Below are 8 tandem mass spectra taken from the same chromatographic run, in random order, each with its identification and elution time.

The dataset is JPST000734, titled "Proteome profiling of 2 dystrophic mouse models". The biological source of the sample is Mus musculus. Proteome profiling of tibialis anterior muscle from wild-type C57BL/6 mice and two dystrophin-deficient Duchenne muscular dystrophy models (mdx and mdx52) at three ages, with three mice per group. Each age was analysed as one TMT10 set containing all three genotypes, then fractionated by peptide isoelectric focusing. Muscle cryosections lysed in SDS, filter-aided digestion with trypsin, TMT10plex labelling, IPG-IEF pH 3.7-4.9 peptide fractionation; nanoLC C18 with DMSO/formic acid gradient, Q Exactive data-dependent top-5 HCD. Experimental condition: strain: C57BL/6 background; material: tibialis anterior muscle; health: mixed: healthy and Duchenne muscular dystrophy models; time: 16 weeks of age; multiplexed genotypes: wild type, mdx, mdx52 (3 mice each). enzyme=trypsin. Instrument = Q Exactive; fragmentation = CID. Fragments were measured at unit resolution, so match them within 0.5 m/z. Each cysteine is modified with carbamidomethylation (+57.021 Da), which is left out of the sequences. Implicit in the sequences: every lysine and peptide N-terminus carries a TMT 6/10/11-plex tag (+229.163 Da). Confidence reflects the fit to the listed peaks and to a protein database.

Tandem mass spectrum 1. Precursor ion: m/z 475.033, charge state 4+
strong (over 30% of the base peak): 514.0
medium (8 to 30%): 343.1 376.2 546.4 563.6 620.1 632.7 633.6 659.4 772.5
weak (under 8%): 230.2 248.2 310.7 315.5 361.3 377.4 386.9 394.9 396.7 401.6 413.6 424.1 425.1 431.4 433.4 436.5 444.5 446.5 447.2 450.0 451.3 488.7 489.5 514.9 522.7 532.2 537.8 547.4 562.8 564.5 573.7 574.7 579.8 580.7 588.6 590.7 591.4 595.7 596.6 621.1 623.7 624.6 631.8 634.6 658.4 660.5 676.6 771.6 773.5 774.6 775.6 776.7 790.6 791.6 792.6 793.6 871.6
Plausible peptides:
* NSDIIVPHKYPR, 99%
Fragment ions:
* 343.1 = y6+++
* 376.2 = y7+++
* 431.4 = b2+
* 436.5 = b6++
* 514.0 = y6++
* 546.4 = b3+
* 547.4 = b3+ M+1
* 563.6 = y7++
* 620.1 = y8++
* 659.4 = b4+
* 660.5 = b4+ M+1
* 772.5 = b5+
* 773.5 = b5+ M+1
* 792.6 = y4+
* 871.6 = b6+
tR = 107.2 min

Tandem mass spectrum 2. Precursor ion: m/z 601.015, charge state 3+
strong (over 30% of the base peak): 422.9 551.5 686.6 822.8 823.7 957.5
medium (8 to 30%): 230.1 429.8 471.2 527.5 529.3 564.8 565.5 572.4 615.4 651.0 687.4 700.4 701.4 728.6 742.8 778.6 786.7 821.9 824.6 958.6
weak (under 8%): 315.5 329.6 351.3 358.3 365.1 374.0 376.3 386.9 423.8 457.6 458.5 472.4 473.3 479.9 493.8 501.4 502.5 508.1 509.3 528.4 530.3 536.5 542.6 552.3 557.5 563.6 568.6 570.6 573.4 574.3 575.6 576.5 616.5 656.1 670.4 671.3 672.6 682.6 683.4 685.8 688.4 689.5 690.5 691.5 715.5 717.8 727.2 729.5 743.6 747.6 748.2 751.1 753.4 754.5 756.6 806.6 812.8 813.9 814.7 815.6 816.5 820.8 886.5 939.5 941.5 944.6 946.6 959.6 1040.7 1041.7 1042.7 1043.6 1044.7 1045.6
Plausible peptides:
* AKADAADQAALAAR, 99%
Fragment ions:
* 422.9 = b4++
* 501.4 = y5+
* 551.5 = b7++
* 572.4 = y6+ or y12++
* 615.4 = b8++
* 651.0 = b9++
* 686.6 = b10++
* 700.4 = y7+
* 701.4 = y7+ M+1
* 742.8 = b11++
* 778.6 = b12++
* 886.5 = y9+
* 957.5 = y10+
* 958.6 = y10+ M+1
tR = 95.1 min

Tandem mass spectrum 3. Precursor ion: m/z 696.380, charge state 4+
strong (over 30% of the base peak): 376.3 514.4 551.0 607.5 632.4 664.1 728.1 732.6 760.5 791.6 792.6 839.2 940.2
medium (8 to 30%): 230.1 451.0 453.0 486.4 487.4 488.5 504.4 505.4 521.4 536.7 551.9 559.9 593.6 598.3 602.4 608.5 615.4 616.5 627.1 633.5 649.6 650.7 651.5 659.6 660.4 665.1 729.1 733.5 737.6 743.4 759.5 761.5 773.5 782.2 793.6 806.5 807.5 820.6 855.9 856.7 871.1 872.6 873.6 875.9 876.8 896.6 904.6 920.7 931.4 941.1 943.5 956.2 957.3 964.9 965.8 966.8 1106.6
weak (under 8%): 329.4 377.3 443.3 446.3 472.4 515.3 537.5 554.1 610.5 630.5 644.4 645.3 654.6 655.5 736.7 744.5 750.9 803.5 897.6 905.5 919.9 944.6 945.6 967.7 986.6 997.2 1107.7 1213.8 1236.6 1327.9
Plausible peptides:
* VNAYNLSDNVYKHDWEK, 90%
Fragment ions:
* 329.4 = b1+
* 376.3 = y1+
* 377.3 = y1+ M+1
* 443.3 = b2+
* 472.4 = y5++
* 486.4 = a3+
* 514.4 = b3+
* 515.3 = b3+ M+1
* 559.9 = y9+++
* 598.3 = y10+++
* 660.4 = b10++ or b4-NH3+
* 732.6 = y7++
* 760.5 = b15+++
* 782.2 = y8++
* 791.6 = b5+
* 792.6 = b5+ M+1
* 806.5 = y4+
* 807.5 = y4+ M+1
* 839.2 = y9++
* 896.6 = y10++
* 904.6 = b6+
* 905.5 = b6+ M+1
* 920.7 = b12++
* 940.2 = y11++
* 943.5 = y5+
* 944.6 = y5+ M+1
* 1106.6 = b8+
* 1107.7 = b8+ M+1
tR = 153.7 min

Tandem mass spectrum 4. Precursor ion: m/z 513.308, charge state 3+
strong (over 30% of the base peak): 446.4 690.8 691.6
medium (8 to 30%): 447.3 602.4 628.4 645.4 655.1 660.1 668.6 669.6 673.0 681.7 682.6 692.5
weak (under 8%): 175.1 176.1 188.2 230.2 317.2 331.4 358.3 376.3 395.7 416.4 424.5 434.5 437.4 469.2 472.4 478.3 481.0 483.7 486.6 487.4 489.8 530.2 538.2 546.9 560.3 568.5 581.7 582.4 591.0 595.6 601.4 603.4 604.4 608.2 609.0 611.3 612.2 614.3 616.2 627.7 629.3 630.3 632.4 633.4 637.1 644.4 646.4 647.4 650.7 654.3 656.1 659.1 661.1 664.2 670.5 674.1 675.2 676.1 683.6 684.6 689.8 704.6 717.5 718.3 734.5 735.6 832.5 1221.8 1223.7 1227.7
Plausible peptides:
* SENSTGKK, 99%
Fragment ions:
* 376.3 = y1+
* 395.7 = y3++
* 437.4 = y4-H2O++
* 446.4 = y4++
* 489.8 = y5++
* 546.9 = y6++
* 602.4 = y7-H2O++
* 611.3 = y7++
tR = 29.4 min

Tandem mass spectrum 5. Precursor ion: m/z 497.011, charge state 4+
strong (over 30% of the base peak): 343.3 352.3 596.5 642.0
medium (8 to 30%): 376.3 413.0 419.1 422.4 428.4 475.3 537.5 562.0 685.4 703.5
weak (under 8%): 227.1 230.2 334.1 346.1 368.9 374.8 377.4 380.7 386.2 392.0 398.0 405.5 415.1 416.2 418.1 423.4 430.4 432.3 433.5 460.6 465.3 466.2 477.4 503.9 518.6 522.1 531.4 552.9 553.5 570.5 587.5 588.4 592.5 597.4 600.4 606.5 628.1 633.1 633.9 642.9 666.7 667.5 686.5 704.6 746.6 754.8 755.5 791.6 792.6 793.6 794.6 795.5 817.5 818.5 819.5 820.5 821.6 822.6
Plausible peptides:
* RANHTPESCPETK, 99%
Fragment ions:
* 352.3 = y4++
* 376.3 = y1+
* 377.4 = y1+ M+1
* 428.4 = b9+++
* 537.5 = b12+++
* 562.0 = b8++
* 606.5 = y3+
* 642.0 = b9++
* 685.4 = y4-H2O+
* 703.5 = y4+
* 704.6 = y4+ M+1
* 754.8 = b11++
tR = 26.5 min

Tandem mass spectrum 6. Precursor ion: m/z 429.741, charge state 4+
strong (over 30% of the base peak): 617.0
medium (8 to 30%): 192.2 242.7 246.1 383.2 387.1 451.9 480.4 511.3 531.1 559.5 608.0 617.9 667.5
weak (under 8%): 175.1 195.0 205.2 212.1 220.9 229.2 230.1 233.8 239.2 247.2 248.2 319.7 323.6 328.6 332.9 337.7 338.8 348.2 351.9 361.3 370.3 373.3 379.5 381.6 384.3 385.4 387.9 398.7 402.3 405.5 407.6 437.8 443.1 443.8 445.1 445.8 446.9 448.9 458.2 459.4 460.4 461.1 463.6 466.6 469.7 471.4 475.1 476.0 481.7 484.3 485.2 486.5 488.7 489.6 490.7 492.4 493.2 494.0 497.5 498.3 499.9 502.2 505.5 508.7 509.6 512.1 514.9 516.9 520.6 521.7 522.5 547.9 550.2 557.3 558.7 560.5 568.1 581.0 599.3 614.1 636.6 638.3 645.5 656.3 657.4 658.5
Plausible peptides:
* SKVEGTGDTHAR, 99%
Fragment ions:
* 175.1 = y1+
* 192.2 = y3++
* 242.7 = y4++
* 246.1 = y2+
* 383.2 = y3+
* 384.3 = y3+ M+1
* 387.1 = b3++
* 451.9 = b4++
* 480.4 = b5++
* 484.3 = y4+
* 531.1 = b6++
* 559.5 = b7++
* 599.3 = y5+
* 608.0 = b8-H2O++
* 617.0 = b8++
* 667.5 = b9++
tR = 25.7 min

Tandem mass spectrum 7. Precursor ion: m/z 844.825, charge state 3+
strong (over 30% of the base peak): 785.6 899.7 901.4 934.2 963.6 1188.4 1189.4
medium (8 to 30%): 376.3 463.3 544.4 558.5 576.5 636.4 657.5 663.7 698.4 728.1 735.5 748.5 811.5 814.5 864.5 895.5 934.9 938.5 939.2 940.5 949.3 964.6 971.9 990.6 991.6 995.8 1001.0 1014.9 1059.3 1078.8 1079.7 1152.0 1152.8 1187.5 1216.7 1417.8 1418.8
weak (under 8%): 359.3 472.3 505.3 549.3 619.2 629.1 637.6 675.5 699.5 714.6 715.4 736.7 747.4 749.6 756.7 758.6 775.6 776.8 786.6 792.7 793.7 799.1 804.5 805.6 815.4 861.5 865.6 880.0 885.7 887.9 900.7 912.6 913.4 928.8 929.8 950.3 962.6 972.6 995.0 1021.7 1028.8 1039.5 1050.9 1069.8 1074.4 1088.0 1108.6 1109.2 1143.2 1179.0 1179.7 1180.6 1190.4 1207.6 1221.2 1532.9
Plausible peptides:
* SVQITKPLEDVEVMEK, 99%
Fragment ions:
* 376.3 = y1+
* 505.3 = y2+
* 544.4 = b3+
* 558.5 = b6++
* 636.4 = y3+
* 637.6 = y3+ M+1
* 657.5 = b4+
* 663.7 = b8++
* 728.1 = b9++
* 735.5 = y4+
* 736.7 = y4+ M+1
* 758.6 = b5+
* 785.6 = b10++
* 864.5 = y5+
* 865.6 = y5+ M+1
* 899.7 = b12++
* 938.5 = y12++
* 949.3 = b13++
* 963.6 = y6+
* 964.6 = y6+ M+1
* 1014.9 = b14++
* 1059.3 = y14++
* 1207.6 = y8+
* 1417.8 = y10+
* 1418.8 = y10+ M+1
tR = 177.0 min

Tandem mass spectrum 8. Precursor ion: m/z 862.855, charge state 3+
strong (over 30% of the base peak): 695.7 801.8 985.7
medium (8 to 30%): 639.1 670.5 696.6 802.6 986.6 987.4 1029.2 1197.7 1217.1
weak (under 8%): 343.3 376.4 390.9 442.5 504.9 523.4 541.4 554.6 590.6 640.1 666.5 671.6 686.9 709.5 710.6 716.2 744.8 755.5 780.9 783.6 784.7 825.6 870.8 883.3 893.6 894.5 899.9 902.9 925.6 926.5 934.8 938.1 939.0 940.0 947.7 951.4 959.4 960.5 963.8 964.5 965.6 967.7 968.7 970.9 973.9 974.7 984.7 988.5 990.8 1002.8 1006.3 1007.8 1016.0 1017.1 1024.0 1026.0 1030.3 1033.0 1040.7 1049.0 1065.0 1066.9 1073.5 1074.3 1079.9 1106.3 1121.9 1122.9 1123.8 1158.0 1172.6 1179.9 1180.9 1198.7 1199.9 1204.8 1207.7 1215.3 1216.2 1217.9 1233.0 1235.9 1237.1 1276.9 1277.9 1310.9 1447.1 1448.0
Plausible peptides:
* LVVEISDPDLPLKWFK, 99%
Fragment ions:
* 343.3 = b1+
* 376.4 = y1+
* 442.5 = b2+
* 541.4 = b3+
* 639.1 = y6++
* 670.5 = b4+
* 671.6 = b4+ M+1
* 695.7 = y7++ or b11-H2O++
* 709.5 = y3+
* 710.6 = y3+ M+1
* 783.6 = b5+
* 784.7 = b5+ M+1
* 801.8 = y9++
* 985.7 = b7+
* 986.6 = b7+ M+1
* 1066.9 = y4+
* 1106.3 = b15++
* 1122.9 = y15++
* 1179.9 = y5+
* 1180.9 = y5+ M+1
* 1197.7 = b9+
* 1198.7 = b9+ M+1
* 1276.9 = y6+
* 1277.9 = y6+ M+1
* 1310.9 = b10+
tR = 224.8 min